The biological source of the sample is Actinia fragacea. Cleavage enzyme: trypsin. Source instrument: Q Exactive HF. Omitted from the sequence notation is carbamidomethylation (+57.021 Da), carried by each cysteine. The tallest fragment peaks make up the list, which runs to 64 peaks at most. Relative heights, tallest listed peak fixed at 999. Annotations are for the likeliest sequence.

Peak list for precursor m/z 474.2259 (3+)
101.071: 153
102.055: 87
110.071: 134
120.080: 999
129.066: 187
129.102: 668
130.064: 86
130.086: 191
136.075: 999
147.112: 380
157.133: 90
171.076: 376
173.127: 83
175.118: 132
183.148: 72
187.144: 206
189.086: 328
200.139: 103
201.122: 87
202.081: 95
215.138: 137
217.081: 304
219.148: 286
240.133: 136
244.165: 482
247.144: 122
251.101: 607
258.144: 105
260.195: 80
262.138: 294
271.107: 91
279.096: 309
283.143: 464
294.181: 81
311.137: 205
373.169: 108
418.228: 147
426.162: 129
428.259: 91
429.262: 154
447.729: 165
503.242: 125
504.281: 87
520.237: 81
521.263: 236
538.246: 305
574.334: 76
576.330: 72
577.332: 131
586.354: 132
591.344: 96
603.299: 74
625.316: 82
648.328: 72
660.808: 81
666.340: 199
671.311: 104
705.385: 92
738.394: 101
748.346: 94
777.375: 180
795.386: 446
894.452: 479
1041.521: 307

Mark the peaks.
147.11 -> y1; 262.14 -> y2; 538.25 -> y4; 666.34 -> y5; 795.39 -> y6; 894.45 -> y7; 447.73 -> y7(2+); 1041.52 -> y8; 521.26 -> y8(2+); 217.08 -> b2; 129.10 -> y1-H2O; 130.09 -> y1-NH3; 373.17 -> y3-H2O; 520.24 -> y4-H2O; 648.33 -> y5-H2O; 777.38 -> y6-H2O; 189.09 -> a2; 219.15 -> FV-CO internal; 240.13 -> EK-H2O internal; 247.14 -> FV internal; 251.10 -> DY-CO internal; 258.14 -> EK internal; 279.10 -> DY internal; 283.14 -> YF-CO internal; 311.14 -> YF internal; 426.16 -> DYF internal; 504.28 -> FVEK internal; 102.06 -> immonium E; 120.08 -> immonium F; 136.08 -> immonium Y

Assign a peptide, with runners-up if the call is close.
TDYFVEKFEDK [very strong]

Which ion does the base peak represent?
At m/z 136.075: immonium Y, corresponding to the immonium ion of tyrosine.

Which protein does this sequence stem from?
Calreticulin (LOC116307343, A0A6P8J0L6, Actinia tenebrosa), residues 18 to 28.